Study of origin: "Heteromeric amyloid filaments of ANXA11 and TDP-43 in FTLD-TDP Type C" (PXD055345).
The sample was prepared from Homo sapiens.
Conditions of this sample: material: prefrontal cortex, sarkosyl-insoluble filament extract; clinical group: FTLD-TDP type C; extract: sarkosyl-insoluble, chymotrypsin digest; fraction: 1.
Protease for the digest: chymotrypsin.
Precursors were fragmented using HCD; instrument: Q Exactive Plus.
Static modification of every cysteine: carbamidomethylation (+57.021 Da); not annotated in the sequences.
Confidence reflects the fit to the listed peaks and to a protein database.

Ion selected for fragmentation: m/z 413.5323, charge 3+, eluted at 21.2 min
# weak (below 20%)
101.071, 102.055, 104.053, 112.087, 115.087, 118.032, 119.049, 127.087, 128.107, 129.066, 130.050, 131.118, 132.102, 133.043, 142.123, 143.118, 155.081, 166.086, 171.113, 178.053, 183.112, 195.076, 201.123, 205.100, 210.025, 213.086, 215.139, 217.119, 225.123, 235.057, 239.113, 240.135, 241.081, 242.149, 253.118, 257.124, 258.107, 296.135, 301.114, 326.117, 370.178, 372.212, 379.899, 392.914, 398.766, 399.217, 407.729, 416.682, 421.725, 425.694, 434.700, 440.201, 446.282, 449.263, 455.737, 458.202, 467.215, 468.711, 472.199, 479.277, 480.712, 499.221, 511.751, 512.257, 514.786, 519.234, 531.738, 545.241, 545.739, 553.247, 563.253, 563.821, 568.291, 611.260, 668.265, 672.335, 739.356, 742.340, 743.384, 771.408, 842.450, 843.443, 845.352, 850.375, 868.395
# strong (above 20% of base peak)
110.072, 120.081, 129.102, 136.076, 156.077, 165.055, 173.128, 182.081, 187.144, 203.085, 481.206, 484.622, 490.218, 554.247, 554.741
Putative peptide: LQEEKRECF
Reliability: firm, 99%
Chemical formula: C52H83N15O18S | Calculated mass: 1237.5761 Da | Cleavages seen: 7 of 8 | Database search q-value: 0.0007 | Protein: Clathrin heavy chain 1 (CLTC, Q00610) | Position in protein: 1558-1566 | Protein's organism: Homo sapiens | Precursor neutral mass: 1237.575 Da | Order not fixed by the main ion series: R6-E7
Fragment matches: 101.07: Imm-Q | 102.06: Imm-E | 112.09: Imm-R-NH3 | 120.08: Imm-F | 133.04: Imm-C(cam) | 166.09: y1 | 225.12: b2-NH3 | 242.15: b2 | 326.12: y2 | 370.18: y5(2+) | 425.69: y6-H2O(2+) | 434.70: y6(2+) | 490.22: y7-H2O(2+) | 499.22: y7(2+) | 554.25: y8-H2O(2+) | 554.74: y8-NH3(2+) | 563.25: y8(2+) | 611.26: y4 | 739.36: y5 | 850.38: y6-H2O | 868.40: y6